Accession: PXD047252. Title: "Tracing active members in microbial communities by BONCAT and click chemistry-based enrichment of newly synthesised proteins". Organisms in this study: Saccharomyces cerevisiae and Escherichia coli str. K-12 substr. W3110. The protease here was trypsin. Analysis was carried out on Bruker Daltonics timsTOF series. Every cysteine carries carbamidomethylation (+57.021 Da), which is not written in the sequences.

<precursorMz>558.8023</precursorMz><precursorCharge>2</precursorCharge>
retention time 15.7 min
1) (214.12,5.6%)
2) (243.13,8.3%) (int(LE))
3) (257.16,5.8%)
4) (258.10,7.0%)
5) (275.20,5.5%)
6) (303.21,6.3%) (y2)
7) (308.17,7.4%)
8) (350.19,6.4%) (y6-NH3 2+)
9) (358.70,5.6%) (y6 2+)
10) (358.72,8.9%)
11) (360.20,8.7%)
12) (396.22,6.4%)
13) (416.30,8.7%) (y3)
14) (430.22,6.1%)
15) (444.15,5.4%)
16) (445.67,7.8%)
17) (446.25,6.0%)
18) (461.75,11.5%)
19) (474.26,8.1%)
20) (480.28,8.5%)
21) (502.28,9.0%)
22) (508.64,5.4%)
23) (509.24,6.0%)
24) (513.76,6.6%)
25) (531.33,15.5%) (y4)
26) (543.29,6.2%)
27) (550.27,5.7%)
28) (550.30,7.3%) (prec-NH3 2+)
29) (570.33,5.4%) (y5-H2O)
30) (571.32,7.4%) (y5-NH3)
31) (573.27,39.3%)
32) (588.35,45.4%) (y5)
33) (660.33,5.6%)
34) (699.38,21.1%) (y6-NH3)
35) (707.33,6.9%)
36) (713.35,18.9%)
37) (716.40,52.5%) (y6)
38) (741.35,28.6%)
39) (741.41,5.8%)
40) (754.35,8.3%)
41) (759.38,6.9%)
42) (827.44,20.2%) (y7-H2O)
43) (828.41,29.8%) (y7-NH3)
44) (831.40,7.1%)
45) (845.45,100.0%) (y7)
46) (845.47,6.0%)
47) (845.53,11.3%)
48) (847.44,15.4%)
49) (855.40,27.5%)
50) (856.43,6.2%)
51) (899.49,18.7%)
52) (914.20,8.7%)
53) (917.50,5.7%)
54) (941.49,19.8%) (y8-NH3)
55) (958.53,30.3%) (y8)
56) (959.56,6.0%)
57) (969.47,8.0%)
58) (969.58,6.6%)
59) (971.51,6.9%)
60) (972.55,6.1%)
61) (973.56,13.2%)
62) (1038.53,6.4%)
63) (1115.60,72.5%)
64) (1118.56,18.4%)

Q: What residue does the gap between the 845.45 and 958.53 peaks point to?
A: Observed difference: 113.08. Matching residue: leucine or isoleucine (L/I). Residue mass: 113.08.

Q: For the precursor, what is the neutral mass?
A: 1115.590 Da, i.e. (m/z − 1.00728) × 2.

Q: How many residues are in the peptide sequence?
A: 10 residues in total.

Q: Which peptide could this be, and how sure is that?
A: SALEQGDLKR (prob. 99%)

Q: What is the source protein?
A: Galactokinase (galK, P0A6T4, Escherichia coli), residues 280 to 289.

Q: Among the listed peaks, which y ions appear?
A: y2, y3, y4, y5, y6, y7 and y8.

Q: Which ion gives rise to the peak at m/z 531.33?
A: Assignment for m/z 531.33: y4, i.e. the last 4 residues (DLKR), charge 1+.